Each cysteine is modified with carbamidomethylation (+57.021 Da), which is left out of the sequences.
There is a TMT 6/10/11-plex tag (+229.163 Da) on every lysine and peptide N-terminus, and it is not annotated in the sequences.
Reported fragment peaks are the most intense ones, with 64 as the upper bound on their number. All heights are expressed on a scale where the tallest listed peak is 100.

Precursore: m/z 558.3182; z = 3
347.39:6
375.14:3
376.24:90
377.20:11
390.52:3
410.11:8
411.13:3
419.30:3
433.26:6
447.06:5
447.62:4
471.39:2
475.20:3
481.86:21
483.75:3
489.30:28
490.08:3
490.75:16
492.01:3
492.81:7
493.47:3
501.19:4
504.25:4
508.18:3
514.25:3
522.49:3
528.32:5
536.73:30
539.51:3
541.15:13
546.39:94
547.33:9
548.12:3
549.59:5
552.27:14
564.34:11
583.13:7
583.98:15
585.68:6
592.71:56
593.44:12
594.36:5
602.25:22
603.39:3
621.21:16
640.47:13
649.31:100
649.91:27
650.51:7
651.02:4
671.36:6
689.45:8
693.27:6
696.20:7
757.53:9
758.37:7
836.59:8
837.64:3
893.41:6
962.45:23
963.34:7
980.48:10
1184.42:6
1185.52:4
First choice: GTDVSFGSFGLK
How sure: confident, 99%
Lower-ranked matches: -
Molecular formula: C71[13C]8H123N15[15N]2O22 | Theoretical neutral mass: 1671.9238 Da | Intensity explained: 74% | From protein: Large ribosomal subunit protein uL16 (rplP, P0ADY9) | Position in protein: 23-34 | Organism: Escherichia coli | Observed mass: 1671.933 Da | Termini: one end was not made by the enzyme | Order not fixed by the main ion series: G1-V4
What each peak is:
  376.24 y1
  377.20 y1 13C
  471.39 y2-H2O
  475.20 a3
  481.86 b8-H2O++
  489.30 y2
  490.75 b8++
  492.81 y7++
  536.73 y8++
  546.39 y3
  547.33 y3 13C
  552.27 parent-H2O+++
  564.34 b9++
  583.98 b10-H2O++
  592.71 b10++
  602.25 b4
  603.39 b4 13C
  640.47 b11-H2O++
  649.31 b11++
  671.36 b5-H2O
  689.45 b5
  836.59 b6
  893.41 b7
  962.45 b8-H2O
  963.34 b8-H2O 13C
  980.48 b8
  1184.42 b10
  1185.52 b10 13C

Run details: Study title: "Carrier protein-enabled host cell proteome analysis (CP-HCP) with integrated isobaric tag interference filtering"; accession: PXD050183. Derived from Escherichia coli. The enzyme used for digestion was trypsin. Tandem mass spectra were obtained on Orbitrap Fusion by means of CID fragmentation. Low-resolution MS/MS; allow 0.5 m/z on fragment masses.